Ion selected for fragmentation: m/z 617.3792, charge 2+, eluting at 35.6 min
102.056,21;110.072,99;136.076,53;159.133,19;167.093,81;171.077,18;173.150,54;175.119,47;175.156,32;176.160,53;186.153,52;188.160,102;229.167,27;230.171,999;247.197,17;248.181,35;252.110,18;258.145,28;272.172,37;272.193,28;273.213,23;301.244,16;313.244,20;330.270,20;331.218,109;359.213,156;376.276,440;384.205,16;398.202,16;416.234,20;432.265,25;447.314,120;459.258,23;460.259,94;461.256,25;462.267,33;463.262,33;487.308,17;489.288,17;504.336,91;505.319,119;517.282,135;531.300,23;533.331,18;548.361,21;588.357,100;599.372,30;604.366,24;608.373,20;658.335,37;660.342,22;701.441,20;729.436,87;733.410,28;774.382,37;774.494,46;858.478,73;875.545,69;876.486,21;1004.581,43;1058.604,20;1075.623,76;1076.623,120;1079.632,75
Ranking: {"[TMT6plex]-ETGVIEK[TMT6plex]": "95%"}
Backbone bonds with an ion: 5 of 6 | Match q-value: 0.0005 | Source protein: Cold shock domain-containing protein E1 (Csde1, Q91W50) | Position in protein: 26-32
Annotated peaks:
102.056  E immonium
230.171  intact tag
258.145  int(TGV)
331.218  a1
359.213  b1
376.276  y1
432.265  a2
460.259  b2
487.308  y2-H2O
489.288  a3
505.319  y2
517.282  b3
608.373  prec-H2O++
701.441  a5
729.436  b5
774.494  y5
858.478  b6
875.545  y6

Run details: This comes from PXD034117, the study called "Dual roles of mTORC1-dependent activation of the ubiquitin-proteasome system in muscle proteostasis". Taxon: Mus musculus. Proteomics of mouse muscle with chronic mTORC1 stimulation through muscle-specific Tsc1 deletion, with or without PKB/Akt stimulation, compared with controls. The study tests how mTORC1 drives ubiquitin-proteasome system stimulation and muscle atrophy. Sample conditions: material: skeletal muscle. Enzyme: trypsin. The measurements were made on Q Exactive HF.